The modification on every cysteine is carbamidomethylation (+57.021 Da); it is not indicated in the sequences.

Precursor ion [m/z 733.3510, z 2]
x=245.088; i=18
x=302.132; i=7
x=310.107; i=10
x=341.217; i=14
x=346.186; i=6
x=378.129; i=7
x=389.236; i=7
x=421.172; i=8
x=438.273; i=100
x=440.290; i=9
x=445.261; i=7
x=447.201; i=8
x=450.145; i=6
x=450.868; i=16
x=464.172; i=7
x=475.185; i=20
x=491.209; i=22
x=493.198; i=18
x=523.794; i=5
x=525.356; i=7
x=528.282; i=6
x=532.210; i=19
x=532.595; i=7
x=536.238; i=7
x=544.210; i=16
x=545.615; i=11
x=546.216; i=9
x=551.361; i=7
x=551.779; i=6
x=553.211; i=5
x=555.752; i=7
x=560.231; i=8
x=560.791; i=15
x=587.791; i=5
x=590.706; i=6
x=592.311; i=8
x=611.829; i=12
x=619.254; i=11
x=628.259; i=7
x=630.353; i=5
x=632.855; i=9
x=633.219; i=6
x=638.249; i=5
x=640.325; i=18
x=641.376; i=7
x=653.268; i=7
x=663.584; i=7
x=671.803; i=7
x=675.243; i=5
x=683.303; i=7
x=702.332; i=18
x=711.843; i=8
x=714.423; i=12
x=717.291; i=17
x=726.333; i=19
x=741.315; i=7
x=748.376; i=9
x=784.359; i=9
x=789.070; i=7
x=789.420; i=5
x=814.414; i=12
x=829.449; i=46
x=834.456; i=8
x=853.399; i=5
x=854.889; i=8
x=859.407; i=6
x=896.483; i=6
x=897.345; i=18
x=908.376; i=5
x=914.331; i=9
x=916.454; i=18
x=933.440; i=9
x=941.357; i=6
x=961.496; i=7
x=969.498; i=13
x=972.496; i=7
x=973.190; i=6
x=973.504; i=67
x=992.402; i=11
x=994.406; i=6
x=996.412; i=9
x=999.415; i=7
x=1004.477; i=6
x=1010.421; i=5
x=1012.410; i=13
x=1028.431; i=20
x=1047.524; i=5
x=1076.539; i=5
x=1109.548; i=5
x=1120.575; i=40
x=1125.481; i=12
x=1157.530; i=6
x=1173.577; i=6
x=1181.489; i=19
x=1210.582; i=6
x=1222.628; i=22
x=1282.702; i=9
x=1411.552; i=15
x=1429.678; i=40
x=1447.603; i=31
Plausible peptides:
1. EDTFGSN[+0.9840]YIPPPK (prob. 99%)
PTMs: deamidation on N7; Calculated mass: 1464.6773 Da; Intensity explained: 35%; Bonds covered: 7 of 12; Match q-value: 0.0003
Assignments: 438.273 [y4]; 973.504 [y9]; 829.449 [y7]; 1120.575 [y10]; 475.185 [b4-H2O]; 1028.431 [b9]; 532.210 [b5-H2O]; 493.198 [b4]; 897.345 [b8-H2O]; 560.791 [y10 2+]; 341.217 [y3]; 1125.481 [b10]; 714.423 [y6]; 421.172 [internal DTFG]; 551.361 [y5]; 551.779 [y10-H2O 2+]; 1010.421 [b9-H2O]

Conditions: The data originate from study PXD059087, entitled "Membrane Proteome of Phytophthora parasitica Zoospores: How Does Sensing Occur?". Species of origin: Phytophthora nicotianae. Conditions of this sample: material: zoospore flagella membrane fraction; time: zoospore stage; medium: V8 liquid medium, then 2% water agar for 7 days, zoospores released in water; extract: membrane-enriched (Mem-PER), SDS-PAGE gel band in-gel tryptic digest. Digested with trypsin. Acquisition instrument: timsTOF Pro.